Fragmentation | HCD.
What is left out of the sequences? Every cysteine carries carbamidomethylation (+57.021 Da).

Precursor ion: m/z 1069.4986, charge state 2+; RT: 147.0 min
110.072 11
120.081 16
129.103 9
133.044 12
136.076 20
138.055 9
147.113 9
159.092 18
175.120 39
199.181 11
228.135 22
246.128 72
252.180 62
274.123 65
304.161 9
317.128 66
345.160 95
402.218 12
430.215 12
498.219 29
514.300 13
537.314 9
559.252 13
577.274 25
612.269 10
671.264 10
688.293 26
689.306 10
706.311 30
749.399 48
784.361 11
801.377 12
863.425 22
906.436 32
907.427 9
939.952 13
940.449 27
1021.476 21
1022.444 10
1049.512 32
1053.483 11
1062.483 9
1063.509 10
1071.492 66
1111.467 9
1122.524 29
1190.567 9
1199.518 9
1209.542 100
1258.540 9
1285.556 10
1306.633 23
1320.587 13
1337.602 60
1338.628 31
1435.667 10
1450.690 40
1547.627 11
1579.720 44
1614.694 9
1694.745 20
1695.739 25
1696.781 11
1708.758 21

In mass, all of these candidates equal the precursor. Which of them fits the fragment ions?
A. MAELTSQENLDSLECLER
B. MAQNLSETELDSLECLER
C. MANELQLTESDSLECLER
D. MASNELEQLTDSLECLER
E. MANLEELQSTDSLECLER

The answer is E, MANLEELQSTDSLECLER. Matches (b and y ions) = 6 for A, 6 for B, 9 for C, 7 for D and 17 for E.

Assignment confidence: high
Peaks accounted for: 133.044 = imm(C(cam)), 175.120 = y(1), 304.161 = y(2), 317.128 = b(3), 402.218 = a(4), 430.215 = b(4), 559.252 = b(5), 577.274 = y(4), 671.264 = b(6)-NH3, 688.293 = b(6), 689.306 = y(5)-NH3, 706.311 = y(5), 784.361 = b(7)-NH3, 801.377 = b(7), 906.436 = y(7), 1021.476 = y(8), 1122.524 = y(9), 1209.542 = y(10), 1320.587 = y(11)-NH3, 1337.602 = y(11), 1450.690 = y(12), 1579.720 = y(13), 1708.758 = y(14)